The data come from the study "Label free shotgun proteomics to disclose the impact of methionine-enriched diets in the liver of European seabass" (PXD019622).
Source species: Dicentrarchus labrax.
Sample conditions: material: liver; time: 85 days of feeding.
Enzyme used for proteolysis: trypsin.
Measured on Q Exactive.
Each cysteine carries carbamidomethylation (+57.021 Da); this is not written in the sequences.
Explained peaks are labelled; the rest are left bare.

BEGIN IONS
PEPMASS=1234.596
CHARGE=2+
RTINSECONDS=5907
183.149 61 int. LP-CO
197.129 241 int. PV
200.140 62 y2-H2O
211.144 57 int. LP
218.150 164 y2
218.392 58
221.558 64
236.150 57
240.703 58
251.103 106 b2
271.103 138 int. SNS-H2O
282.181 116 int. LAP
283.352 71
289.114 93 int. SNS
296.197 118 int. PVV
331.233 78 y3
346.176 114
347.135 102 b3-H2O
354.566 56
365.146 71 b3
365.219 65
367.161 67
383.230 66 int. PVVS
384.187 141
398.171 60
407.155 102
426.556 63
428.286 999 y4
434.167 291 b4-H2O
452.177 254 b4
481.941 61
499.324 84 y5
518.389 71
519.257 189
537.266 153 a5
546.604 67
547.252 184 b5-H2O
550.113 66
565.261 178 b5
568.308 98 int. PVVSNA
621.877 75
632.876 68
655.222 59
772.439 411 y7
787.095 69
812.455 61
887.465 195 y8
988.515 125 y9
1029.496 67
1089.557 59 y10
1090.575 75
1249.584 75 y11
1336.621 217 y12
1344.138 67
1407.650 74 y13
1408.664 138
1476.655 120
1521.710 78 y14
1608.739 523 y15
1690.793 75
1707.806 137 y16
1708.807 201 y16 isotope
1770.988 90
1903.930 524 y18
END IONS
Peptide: YSNSLPVVSNASCTTN[Deamidated]CLAPLAK (prob. 0.99)
PTMs: deamidation on N16 | Chemical formula: C104H170N28O37S2 | Theoretical neutral mass: 2467.1723 Da | Intensity explained: 73% | Observed mass: 2467.177 Da | Residues the ladder does not order: Y1-S2, P6-V7, C17-L18, A22-K23